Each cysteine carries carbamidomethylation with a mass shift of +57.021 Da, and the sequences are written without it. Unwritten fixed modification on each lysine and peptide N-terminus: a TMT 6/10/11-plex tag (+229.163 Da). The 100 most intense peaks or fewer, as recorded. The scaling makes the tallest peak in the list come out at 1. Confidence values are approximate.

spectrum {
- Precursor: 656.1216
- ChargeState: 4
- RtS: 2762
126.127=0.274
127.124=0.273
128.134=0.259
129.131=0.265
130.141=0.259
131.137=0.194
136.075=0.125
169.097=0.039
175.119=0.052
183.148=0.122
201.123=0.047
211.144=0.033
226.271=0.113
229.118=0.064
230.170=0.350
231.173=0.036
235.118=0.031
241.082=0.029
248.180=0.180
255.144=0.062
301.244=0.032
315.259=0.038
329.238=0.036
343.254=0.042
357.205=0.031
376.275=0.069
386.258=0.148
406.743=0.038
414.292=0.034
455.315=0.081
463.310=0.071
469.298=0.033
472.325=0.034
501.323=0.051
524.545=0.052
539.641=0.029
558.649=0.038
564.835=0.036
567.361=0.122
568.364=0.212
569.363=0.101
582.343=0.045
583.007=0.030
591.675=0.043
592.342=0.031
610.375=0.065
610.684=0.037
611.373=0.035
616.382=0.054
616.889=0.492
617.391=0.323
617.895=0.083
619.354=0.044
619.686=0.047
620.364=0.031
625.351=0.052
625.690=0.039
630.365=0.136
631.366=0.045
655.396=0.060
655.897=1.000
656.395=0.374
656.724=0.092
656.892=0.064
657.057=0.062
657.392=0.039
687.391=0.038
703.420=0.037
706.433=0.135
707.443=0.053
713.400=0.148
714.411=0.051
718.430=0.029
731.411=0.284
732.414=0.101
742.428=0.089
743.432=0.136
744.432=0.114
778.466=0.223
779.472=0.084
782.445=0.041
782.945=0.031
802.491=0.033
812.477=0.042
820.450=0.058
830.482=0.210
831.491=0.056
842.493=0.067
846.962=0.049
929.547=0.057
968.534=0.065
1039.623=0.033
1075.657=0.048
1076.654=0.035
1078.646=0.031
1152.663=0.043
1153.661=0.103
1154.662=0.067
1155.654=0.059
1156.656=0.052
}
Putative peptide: ALSETVVEESDPKPAFSK
P(correct): 99%
Modified residues: only the fixed ones
Elemental formula: C109[13C]12H196N23[15N]3O37
Error: +0.2 ppm
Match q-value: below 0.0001
Source protein: Volume-regulated anion channel subunit LRRC8A (LRRC8A, Q8IWT6)
Location: 172-189
Protein's organism: Homo sapiens
Measured neutral mass: 2620.457 Da
Stretches of unproven order: A1-L2, E9-D11, P14-A15
Peak identities:
y7++ 616.889
whole tag 230.170
y7++ isotope 617.391
b5 731.411
reporter ion 126.127
reporter ion 127.124
reporter ion 129.131
reporter ion 128.134
reporter ion 130.141
y5 778.466
y6++ 568.364
b6 830.482
reporter ion 131.137
b5-H2O 713.400
b4 630.365
b5 isotope 732.414
y5 isotope 779.472
y7++ 2nd isotope 617.895
y2 463.310
y1 376.275
y3 610.375
b7 929.547
b6 isotope 831.491
b3 501.323
y11++ 846.962
b4 isotope 631.366
b6-H2O 812.477
y10++ 782.445
a5 703.420
whole tag isotope 231.173
y3 isotope 611.373
b2 414.292
a6 802.491
y10++ isotope 782.945

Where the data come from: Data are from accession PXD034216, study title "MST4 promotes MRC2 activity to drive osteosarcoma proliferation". Taxonomy: Homo sapiens. Sample details: strain: SaOS-2; material: osteosarcoma cells; tmt mix: MST4 overexpression and empty vector control, three replicates each. Protease for the digest: trypsin. MS instrument: Orbitrap Fusion | fragmentation: HCD.